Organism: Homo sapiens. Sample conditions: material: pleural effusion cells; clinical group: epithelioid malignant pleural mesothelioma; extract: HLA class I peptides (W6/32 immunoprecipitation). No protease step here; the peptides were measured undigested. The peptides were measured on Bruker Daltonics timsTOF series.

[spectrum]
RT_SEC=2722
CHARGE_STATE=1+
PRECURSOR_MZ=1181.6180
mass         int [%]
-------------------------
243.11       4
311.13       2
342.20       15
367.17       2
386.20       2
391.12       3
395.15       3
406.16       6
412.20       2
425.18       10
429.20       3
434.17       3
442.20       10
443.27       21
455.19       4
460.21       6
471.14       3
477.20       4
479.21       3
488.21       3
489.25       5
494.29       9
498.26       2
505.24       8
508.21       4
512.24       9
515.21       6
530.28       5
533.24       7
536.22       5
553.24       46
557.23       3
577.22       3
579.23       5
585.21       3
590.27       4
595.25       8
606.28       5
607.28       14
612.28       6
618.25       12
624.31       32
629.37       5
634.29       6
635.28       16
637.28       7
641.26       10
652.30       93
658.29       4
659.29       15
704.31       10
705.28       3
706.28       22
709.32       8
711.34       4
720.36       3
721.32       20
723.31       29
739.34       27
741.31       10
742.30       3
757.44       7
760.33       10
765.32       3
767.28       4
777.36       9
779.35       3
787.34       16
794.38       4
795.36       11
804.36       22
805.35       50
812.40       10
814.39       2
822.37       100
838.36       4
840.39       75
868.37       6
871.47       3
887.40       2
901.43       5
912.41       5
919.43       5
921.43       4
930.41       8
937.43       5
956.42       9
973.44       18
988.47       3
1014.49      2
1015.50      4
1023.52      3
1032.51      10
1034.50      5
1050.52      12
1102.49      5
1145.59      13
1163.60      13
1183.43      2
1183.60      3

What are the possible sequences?
FYNQVSTPLL - 99%

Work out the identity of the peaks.
243.11 = internal NQ | 311.13 = b2+ | 425.18 = b3+ | 429.20 = internal NQVS | 443.27 = y4+ | 505.24 = internal YNQV | 553.24 = b4+ | 624.31 = a5+ | 629.37 = y6+ | 634.29 = b5-H2O+ | 635.28 = b5-NH3+ | 652.30 = b5+ | 711.34 = a6+ | 721.32 = b6-H2O+ | 739.34 = b6+ | 757.44 = y7+ | 812.40 = a7+ | 822.37 = b7-H2O+ | 840.39 = b7+ | 871.47 = y8+ | 919.43 = b8-H2O+ | 937.43 = b8+ | 1032.51 = b9-H2O+ | 1050.52 = b9+ | 1163.60 = precursor-H2O+